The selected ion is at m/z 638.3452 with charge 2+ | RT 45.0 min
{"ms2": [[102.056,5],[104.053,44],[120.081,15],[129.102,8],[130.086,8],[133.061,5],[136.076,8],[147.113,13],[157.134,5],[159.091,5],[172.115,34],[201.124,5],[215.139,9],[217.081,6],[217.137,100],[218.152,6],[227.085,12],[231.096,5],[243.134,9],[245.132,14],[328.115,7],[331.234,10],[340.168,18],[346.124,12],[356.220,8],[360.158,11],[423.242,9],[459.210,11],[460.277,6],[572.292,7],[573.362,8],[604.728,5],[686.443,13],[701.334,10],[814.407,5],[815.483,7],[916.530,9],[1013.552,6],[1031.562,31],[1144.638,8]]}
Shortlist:
* MLDTEIIEIAK [0.99]
Modified residues: none
Elemental formula: C56H98N12O19S
Calculated mass: 1274.6792 Da
Error: -2.6 ppm
Share of listed intensity explained: 74%
Observed mass: 1274.676 Da
Fragment matches: 147.113 = y1, 218.152 = y2, 331.234 = y3, 460.277 = y4, 573.362 = y5, 686.443 = y6, 815.483 = y7, 916.530 = y8, 1031.562 = y9, 1144.638 = y10, 245.132 = b2, 360.158 = b3, 129.102 = y1-H2O, 130.086 = y1-NH3, 201.124 = y2-NH3, 1013.552 = y9-H2O, 217.137 = a2, 215.139 = internal-EI-CO, 217.081 = internal-DT, 231.096 = internal-TE, 243.134 = internal-EI, 328.115 = internal-DTE-H2O, 346.124 = internal-DTE, 356.220 = internal-EII, 459.210 = internal-LDTE, 102.056 = imm(E), 104.053 = imm(M)

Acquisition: Protein digestion was performed with trypsin. Mass spectrometer Q Exactive HF, fragmentation HCD.